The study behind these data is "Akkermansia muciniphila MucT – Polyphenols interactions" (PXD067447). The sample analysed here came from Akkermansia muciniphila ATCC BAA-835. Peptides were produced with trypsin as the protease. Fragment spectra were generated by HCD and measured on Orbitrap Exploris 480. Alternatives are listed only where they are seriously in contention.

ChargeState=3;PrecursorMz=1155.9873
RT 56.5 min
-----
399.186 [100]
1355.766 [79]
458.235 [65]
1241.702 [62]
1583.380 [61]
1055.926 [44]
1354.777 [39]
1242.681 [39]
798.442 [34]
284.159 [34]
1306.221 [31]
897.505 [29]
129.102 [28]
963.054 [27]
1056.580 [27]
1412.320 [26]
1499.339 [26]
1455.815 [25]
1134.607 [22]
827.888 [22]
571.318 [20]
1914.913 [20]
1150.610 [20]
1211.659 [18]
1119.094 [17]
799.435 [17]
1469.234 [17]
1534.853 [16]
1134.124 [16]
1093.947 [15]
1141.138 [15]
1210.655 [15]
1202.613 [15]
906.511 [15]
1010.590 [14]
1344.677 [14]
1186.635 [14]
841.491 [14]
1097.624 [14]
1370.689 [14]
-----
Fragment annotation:
y4 458.24
y5 571.32
y7 798.44
y8 897.51
y9 1010.59
y10 1097.62
y12 1241.70
y13 1354.78
y21++ 1141.14
b14 1370.69
b20++ 1056.58
b3-H2O 284.16
Ranking:
* TSLPASSLVETVANKIKQMILSGSLVNILPGER (confidence 90%)
Modified residues: none
Molecular formula: C152H265N41O48S
Theoretical neutral mass: 3464.9276 Da
Share of listed intensity explained: 32%
Source protein: Regulatory protein GntR HTH (Amuc_1673, B2UM47)
Protein's organism: Akkermansia muciniphila
Measured neutral mass: 3464.940 Da
Order not shown by the fragments: T1-V12, A13-N14, K15-I20, S22-G23, N27-I28, P30-R33